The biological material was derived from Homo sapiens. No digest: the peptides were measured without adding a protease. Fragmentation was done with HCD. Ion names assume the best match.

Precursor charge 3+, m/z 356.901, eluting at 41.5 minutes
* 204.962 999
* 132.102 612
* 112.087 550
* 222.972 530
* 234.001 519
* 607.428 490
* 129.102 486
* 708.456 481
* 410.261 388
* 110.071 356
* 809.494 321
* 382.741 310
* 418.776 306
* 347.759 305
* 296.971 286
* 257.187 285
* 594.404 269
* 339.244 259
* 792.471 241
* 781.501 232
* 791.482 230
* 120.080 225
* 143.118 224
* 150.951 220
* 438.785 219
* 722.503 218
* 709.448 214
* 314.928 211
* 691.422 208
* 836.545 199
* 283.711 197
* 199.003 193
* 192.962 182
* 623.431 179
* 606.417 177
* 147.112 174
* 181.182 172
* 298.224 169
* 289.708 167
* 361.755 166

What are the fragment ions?
y1 +I	132.102
b5	623.431
b6 +V	722.503
b6^2	361.755
b7 +N	836.545
b7^2	418.776
b7-17^2	410.261
immonium R-17	112.087

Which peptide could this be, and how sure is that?
KPRKLVNTI
Est. probability: 98%

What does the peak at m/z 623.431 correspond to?
m/z 623.431 = b5; the first 5 residues (KPRKL), charge 1+.